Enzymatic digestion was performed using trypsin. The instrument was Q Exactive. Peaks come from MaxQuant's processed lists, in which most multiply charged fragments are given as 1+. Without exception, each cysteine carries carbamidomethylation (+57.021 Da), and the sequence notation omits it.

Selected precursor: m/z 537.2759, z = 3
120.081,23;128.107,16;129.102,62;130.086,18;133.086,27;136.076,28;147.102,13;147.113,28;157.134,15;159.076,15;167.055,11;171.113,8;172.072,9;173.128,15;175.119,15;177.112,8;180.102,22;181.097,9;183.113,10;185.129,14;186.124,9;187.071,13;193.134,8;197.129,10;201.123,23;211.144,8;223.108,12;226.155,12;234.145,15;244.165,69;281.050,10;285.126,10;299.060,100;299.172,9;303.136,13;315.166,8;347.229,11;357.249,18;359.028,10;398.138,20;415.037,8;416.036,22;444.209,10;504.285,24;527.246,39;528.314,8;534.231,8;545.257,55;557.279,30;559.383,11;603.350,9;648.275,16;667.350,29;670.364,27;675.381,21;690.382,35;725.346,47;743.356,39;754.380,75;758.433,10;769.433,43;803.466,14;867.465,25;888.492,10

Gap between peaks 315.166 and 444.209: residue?
With a residue mass of 129.043, glutamate (E) matches the gap of 129.043.

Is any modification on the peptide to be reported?
Yes, the following: oxidation on M11.

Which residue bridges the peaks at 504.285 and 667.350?
Delta = 163.065; match: tyrosine (Y) (residue mass 163.063).

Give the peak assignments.
- y1-H2O, 129.102
- y1-NH3, 130.086
- Imm-Y, 136.076
- y1, 147.113
- b2, 186.124
- y2-H2O, 226.155
- y2, 244.165
- b3, 315.166
- y3, 357.249
- internal SYM[+15.9949], 398.138
- b4, 444.209
- y4, 504.285
- b5-H2O, 527.246
- b5, 545.257
- y5-CH4SO, 603.350
- y5, 667.350
- y6-CH4SO, 690.382
- b7-H2O, 725.346
- b7, 743.356
- y6, 754.380
- y7-CH4SO, 803.466
- y7, 867.465

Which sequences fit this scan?
KGEETPTLSYM[+15.9949]LPK (almost certain, 99%)

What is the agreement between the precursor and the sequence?
From the calculated m/z, 537.2762, an error of -0.6 ppm follows.

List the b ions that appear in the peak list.
b2, b3, b4, b5 and b7.

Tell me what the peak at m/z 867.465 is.
m/z 867.465 represents y7, namely the last 7 residues (LSYMLPK), charge 1+.